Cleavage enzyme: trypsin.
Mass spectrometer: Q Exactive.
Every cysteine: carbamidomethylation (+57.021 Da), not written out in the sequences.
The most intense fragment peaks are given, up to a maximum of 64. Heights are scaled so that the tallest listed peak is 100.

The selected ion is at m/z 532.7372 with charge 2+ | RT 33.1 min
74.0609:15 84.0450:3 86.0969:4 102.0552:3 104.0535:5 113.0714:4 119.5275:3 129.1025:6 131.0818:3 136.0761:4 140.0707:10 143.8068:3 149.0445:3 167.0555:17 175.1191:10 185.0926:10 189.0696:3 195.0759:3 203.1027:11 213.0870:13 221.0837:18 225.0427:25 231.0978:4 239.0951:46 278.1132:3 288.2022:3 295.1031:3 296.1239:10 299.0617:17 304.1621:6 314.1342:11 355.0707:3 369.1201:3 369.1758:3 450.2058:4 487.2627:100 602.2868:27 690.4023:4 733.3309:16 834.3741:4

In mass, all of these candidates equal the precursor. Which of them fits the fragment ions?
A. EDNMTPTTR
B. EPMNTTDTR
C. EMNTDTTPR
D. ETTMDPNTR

Final answer: D, ETTMDPNTR. For the b and y ions, the match counts are 1 for A, 1 for B, 1 for C and 6 for D.

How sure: firm, 99%
Annotated peaks:
175.1191	y1
487.2627	y4
602.2868	y5
733.3309	y6
834.3741	y7
231.0978	b2
213.0870	b2-H2O
314.1342	b3-H2O
102.0552	a1
203.1027	a2
74.0609	T immonium
84.0450	E-H2O immonium
104.0535	M immonium